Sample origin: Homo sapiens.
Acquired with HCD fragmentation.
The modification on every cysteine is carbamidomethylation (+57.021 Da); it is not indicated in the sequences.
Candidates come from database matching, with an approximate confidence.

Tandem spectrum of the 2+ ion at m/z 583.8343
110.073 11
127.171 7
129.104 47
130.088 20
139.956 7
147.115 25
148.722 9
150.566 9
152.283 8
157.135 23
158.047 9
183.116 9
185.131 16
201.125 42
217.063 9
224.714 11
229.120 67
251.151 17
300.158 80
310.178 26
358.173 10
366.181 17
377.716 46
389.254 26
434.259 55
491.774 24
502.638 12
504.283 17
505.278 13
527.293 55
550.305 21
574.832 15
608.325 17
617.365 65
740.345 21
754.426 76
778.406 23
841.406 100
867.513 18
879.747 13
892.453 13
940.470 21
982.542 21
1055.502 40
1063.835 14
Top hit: LADLHLDNKK (confident, 99%)
Formula: C51H87N15O16 | Matched intensity: 71% | Bond coverage: 9 of 9 | Protein: Ketosamine-3-kinase (FN3KRP, Q9HA64) | Protein positions: 107-116 | Protein's organism: Homo sapiens | Neutral mass: 1165.654 Da | Residues whose order the peaks leave open: none
Ion assignments:
110.073: imm H
129.104: y1-H2O
130.088: y1-NH3
147.115: y1
157.135: a2
185.131: b2
201.125: internal DL-CO
229.120: internal DL
251.151: internal LH
300.158: b3
358.173: internal DNK
366.181: internal DLH
377.716: y6 2+
389.254: y3
434.259: y7 2+
491.774: y8 2+
504.283: y4
527.293: y9 2+
550.305: b5
574.832: parent-H2O 2+
617.365: y5
754.426: y6
778.406: b7
867.513: y7
892.453: b8
982.542: y8